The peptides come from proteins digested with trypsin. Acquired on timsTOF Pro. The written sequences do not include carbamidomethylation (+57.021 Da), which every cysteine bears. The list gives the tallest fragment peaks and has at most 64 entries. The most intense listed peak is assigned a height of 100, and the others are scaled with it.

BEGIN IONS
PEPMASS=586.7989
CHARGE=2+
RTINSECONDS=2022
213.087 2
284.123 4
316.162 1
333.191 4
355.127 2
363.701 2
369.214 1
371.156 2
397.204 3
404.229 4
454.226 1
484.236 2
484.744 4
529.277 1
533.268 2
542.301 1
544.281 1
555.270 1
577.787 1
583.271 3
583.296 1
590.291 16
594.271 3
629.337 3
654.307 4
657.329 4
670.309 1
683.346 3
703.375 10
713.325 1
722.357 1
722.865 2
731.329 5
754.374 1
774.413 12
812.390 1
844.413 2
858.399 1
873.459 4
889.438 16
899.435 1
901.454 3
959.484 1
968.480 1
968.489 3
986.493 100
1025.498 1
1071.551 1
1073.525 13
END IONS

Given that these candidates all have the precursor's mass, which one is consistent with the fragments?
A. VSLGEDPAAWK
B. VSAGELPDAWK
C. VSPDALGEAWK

Answer: C

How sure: 0.99
Interpreted peaks: 213.087 int PD | 284.123 int PDA | 316.162 y2-NH3 | 333.191 y2 | 371.156 int SPDA | 397.204 int PDAL | 404.229 y3 | 454.226 int PDALG | 484.744 y9-H2O^2 | 533.268 y4 | 577.787 p-H2O^2 | 583.271 int PDALGE | 590.291 y5 | 703.375 y6 | 774.413 y7 | 889.438 y8 | 968.480 y9-H2O | 986.493 y9 | 1073.525 y10